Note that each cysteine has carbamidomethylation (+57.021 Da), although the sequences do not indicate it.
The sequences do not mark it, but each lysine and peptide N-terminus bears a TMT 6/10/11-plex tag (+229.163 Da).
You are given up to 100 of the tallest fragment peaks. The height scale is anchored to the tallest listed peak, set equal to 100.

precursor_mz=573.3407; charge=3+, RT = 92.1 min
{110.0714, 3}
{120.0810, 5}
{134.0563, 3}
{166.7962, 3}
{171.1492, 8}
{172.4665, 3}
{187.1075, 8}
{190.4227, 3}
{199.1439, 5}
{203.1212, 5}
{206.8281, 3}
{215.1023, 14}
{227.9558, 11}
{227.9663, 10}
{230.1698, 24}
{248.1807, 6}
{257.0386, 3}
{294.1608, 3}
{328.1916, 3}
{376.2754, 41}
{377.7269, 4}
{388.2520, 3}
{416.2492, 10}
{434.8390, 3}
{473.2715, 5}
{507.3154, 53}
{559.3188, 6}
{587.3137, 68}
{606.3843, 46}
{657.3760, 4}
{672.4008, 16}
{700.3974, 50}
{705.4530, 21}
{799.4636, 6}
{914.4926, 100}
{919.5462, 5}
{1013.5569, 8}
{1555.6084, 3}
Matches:
1. WGNIVDVVVMK (0.99)
PTMs: only the fixed ones
Elemental formula: C74[13C]8H134N16[15N]2O19S
Calculated mass: 1717.0002 Da
Share of listed intensity explained: 86%
Backbone bonds with an ion: 10 of 10
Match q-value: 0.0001
Order not fixed by the main ion series: none
Fragment assignments: internal-VV-CO 171.1492 | internal-VD-CO 187.1075 | internal-VV 199.1439 | internal-VD 215.1023 | tag ion 230.1698 | y1 376.2754 | a1 388.2520 | b1 416.2492 | b2 473.2715 | y2 507.3154 | a3 559.3188 | b3 587.3137 | y3 606.3843 | a4 672.4008 | b4 700.3974 | y4 705.4530 | b5 799.4636 | b6 914.4926 | y6 919.5462 | b7 1013.5569

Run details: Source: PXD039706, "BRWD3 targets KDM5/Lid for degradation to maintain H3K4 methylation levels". Sample origin: Drosophila melanogaster. Conditions of this sample: material: embryos; time: 18-24 h after egg laying; extract: anti-HA immunoprecipitation; mixed conditions: BRWD3-HA IP and Oregon-R control IP, 3 replicates each. The proteins were cleaved with trypsin. MS/MS on Orbitrap Fusion, fragmentation by HCD.